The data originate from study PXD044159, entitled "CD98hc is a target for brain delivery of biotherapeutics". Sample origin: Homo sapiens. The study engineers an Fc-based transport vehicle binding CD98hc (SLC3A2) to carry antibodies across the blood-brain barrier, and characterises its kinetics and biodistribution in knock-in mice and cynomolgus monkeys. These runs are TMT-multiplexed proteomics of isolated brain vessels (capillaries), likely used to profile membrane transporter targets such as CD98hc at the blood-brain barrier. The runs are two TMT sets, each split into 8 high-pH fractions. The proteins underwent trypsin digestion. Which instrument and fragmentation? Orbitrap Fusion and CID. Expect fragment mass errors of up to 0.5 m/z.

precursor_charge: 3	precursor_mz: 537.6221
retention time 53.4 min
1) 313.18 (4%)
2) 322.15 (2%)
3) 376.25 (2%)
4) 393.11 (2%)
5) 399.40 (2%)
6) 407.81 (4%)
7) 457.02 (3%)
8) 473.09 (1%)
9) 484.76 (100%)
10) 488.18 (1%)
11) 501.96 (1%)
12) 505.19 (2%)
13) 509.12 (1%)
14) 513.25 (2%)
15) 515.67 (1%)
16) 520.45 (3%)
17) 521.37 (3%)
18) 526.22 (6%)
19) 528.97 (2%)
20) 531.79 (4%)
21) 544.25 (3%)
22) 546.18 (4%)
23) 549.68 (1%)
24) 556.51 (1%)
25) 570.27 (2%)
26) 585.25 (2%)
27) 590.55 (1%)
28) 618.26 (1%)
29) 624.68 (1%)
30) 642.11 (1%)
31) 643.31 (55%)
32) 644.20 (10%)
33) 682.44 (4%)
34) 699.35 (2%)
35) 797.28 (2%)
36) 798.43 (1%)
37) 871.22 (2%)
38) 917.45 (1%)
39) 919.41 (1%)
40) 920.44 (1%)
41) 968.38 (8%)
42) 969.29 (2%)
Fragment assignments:
mz,ion
407.81,y8 2+
484.76,y10 2+
521.37,b9 2+
526.22,b4-H2O
531.79,precursor-H2O 3+
544.25,b4
570.27,y6
643.31,b5
644.20,b5 M+1
968.38,y10
969.29,y10 M+1
Sequences that fit:
1. [TMT6plex]-GGISVPGPM[Oxidation]GPSGPR [75%]
2. [TMT6plex]-GGISVP[Oxidation]GPMGPSGPR [15%]
3. [TMT6plex]-GGISVPGP[Oxidation]MGPSGPR [10%]
Protein match: Collagen alpha-1(I) chain (COL1A1, P02452)
Position in protein: 173-187
Taxon: Homo sapiens